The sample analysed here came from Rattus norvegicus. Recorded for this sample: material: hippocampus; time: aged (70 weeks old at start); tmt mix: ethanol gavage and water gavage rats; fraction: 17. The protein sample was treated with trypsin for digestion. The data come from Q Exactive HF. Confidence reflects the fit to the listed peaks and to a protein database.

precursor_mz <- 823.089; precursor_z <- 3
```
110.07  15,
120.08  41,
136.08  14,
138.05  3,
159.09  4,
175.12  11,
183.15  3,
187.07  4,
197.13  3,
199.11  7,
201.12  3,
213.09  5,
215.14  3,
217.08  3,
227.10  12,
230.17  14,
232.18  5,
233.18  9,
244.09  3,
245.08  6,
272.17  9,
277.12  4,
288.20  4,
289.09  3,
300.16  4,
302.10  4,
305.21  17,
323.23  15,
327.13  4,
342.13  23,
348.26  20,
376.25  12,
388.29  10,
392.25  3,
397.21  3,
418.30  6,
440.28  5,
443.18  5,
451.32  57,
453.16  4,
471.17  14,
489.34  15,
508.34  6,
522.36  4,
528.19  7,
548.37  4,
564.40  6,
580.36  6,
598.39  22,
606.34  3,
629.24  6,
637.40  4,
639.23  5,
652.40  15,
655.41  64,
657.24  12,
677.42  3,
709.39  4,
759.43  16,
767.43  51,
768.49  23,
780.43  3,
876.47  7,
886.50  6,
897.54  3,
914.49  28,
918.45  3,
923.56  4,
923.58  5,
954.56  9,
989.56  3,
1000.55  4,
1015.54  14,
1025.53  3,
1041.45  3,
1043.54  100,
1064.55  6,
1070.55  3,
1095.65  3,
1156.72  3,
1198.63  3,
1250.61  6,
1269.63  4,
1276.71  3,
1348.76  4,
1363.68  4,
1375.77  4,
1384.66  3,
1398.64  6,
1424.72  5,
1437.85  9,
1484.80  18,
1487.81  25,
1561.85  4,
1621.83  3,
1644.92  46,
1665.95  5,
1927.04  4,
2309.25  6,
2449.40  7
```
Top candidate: [+304.2071]-ALYDFEPEN[+0.9840]EGELGFK[+304.2071]
Conf.: 99%
Modified residues: a TMTpro tag on the N-terminus, deamidation on N9 and a TMTpro tag on K16; Chemical formula: C101[13C]14H169N19[15N]4O36; Theoretical neutral mass: 2466.2452 Da; Bond coverage: 14 of 15; From protein: Endophilin-A1 (Sh3gl2, O35179); Location: 297-312; Species: Rattus norvegicus; Neutral mass: 2466.245 Da; Residues the ladder does not order: P7-E8
Fragment ions:
  451.32 y1
  598.39 y2
  655.41 y3
  768.49 y4
  897.54 y5
  954.56 y6
  1198.63 y8
  1424.72 y10
  376.25 b1
  489.34 b2
  652.40 b3
  767.43 b4
  914.49 b5
  1043.54 b6
  1269.63 b8
  1384.66 b9
  637.40 y3-H2O
  1025.53 b6-H2O
  348.26 a1
  886.50 a5
  1015.54 a6
  187.07 internal EG
  199.11 internal EP-CO
  217.08 internal EN[+0.9840]-CO
  227.10 internal EP
  245.08 internal EN[+0.9840]
  277.12 internal FE
  300.16 internal GEL
  302.10 internal N[+0.9840]EG
  342.13 internal PEN[+0.9840]
  471.17 internal EPEN[+0.9840]
  528.19 internal PEN[+0.9840]EG
  657.24 internal PEN[+0.9840]EGE
  120.08 immonium F
  136.08 immonium Y
  305.21 whole tag